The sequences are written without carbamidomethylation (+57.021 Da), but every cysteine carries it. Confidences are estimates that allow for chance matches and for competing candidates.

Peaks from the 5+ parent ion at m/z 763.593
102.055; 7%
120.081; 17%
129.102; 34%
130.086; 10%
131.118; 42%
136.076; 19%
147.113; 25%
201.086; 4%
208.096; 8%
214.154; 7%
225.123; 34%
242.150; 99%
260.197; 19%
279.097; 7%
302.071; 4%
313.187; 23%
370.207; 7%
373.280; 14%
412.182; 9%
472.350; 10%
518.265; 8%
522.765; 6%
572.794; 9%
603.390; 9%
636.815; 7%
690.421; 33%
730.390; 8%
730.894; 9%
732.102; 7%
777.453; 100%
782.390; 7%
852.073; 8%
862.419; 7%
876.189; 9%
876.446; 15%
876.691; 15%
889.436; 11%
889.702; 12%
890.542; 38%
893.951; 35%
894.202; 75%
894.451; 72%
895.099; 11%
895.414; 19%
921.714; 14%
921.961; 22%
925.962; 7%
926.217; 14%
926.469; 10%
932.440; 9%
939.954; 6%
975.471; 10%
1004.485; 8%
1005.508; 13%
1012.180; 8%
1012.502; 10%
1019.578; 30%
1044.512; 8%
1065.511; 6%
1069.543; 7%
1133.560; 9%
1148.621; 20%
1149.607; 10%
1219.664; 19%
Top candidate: IQAGPADKPMIYVEYKGEEKEFAAEEISSMVLIK [very likely]
Modified residues: none
Share of listed intensity explained: 59%
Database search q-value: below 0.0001
Precursor neutral mass: 3812.929 Da
Identified fragments: 102.055: immonium E, 120.081: immonium F, 129.102: y1-H2O, 130.086: y1-NH3, 136.076: immonium Y, 147.113: y1, 201.086: internal AE, 214.154: a2, 225.123: b2-NH3, 242.150: b2, 260.197: y2, 313.187: b3, 370.207: b4, 373.280: y3, 472.350: y4, 603.390: y5, 690.421: y6, 777.453: y7, 889.436: b24+++, 890.542: y8, 894.451: b16-NH3++, 975.471: b26+++, 1005.508: y18++, 1019.578: y9, 1148.621: y10, 1219.664: y11

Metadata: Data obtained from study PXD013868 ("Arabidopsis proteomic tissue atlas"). Biological source: Arabidopsis thaliana. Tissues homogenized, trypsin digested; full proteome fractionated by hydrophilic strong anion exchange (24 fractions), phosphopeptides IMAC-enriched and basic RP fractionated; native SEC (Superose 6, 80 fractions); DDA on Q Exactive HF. Recorded for this sample: strain: Columbia-0; genotype: wild type. For digestion, trypsin was used. Run on Q Exactive HF, fragmented with HCD.